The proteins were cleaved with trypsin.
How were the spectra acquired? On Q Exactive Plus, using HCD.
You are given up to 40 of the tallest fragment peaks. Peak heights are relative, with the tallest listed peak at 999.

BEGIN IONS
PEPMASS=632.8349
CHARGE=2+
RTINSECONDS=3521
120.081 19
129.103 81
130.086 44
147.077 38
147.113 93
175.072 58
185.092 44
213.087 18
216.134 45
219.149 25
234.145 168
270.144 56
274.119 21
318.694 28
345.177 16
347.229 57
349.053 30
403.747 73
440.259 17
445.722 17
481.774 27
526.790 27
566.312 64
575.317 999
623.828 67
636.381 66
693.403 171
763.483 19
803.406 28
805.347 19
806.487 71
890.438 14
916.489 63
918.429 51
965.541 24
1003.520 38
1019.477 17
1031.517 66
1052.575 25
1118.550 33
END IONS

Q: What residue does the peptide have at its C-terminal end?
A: Lysine (K)

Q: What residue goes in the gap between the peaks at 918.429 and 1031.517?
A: A difference of 113.088 is observed; it matches leucine or isoleucine (L/I), residue mass 113.084.

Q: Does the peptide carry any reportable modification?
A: No modifications to list.

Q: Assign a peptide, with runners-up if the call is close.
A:
  DPSSDRFILSK, 0.99

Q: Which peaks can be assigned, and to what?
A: 147.113 [y1] | 234.145 [y2] | 347.229 [y3] | 763.483 [y6] | 965.541 [y8] | 1052.575 [y9] | 526.790 [y9(2+)] | 575.317 [y10(2+)] | 213.087 [b2] | 805.347 [b7] | 918.429 [b8] | 1031.517 [b9] | 1118.550 [b10] | 129.103 [y1-18] | 130.086 [y1-17] | 216.134 [y2-18] | 566.312 [y10-18(2+)] | 185.092 [a2] | 890.438 [a8] | 1003.520 [a9] | 623.828 [parent-18(2+)] | 147.077 [SS-28 internal] | 175.072 [SS internal] | 120.081 [immonium F]

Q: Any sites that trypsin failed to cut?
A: 1: after R6.

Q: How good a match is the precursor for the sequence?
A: The mass error is +7.4 ppm, as the calculated m/z is 632.8302.

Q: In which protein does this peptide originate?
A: transketolase (Tkt, Q9VHN7), residues 64 to 74.

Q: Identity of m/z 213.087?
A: The peak at m/z 213.087 belongs to b2, i.e. the first 2 residues (DP), charge 1+.